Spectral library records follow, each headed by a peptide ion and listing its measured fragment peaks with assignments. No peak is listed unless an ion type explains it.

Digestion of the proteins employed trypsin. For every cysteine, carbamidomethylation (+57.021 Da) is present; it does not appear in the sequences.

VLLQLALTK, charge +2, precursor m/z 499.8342
72.081, 425 (imm(V))
74.060, 36 (imm(T))
84.044, 27 (imm(Q-NH3))
84.081, 60 (imm(K-NH3))
86.096, 1000 (imm(L/I))
101.071, 45 (imm(Q))
129.102, 65 (y1-H2O)
130.086, 30 (y1-NH3)
147.113, 55 (y1)
157.133, 19 (internal-LA-CO)
185.130, 27 (internal-LA)
185.165, 370 (a2)
199.180, 42 (internal-LL-CO)
213.159, 221 (b2)
227.175, 16 (internal-LL)
242.150, 79 (internal-LQ)
248.160, 60 (y2)
298.212, 21 (internal-LAL)
313.187, 30 (internal-QLA)
355.233, 51 (internal-LLQ)
361.243, 49 (y3)
426.272, 45 (internal-LQLA)
432.283, 58 (y4)
545.364, 79 (y5)
655.413, 16 (y6-H2O)
656.396, 44 (y6-NH3)
673.424, 78 (y6)
786.508, 161 (y7)
899.586, 28 (y8)
Probability correct: 99%